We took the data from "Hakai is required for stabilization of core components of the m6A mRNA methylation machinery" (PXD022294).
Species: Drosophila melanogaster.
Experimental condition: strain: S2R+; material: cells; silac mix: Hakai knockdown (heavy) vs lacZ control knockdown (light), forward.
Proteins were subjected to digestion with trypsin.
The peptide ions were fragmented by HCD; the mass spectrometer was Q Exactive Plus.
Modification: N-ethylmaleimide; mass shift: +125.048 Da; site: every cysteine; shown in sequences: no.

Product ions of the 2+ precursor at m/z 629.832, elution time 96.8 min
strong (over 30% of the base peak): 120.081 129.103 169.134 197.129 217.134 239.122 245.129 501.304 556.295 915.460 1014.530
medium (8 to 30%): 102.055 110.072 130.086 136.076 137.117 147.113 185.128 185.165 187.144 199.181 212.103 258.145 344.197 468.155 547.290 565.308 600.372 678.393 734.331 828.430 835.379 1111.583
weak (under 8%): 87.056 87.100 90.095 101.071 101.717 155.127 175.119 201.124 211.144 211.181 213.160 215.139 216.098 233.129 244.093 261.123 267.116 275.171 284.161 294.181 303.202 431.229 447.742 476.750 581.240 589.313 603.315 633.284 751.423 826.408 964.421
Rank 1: FPVSCVPTGVK
How sure: 0.99
Chemical formula: C58H91N13O16S | Matched intensity: 65% | Cleavages seen: 8 of 10 | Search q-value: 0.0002 | Protein's organism: Drosophila melanogaster | Neutral mass: 1257.649 Da
Peak identities: 120.081 = imm. F | 129.103 = y1-H2O | 130.086 = y1-NH3 | 147.113 = y1 | 169.134 = internal PV-CO | 197.129 = internal PV | 217.134 = a2 | 245.129 = b2 | 258.145 = internal TGV | 284.161 = internal PVS | 303.202 = y3 | 344.197 = b3 | 431.229 = b4 | 501.304 = y5 | 547.290 = y10-H2O++ | 556.295 = y10++ | 600.372 = y6 | 828.430 = y7 | 915.460 = y8 | 1014.530 = y9 | 1111.583 = y10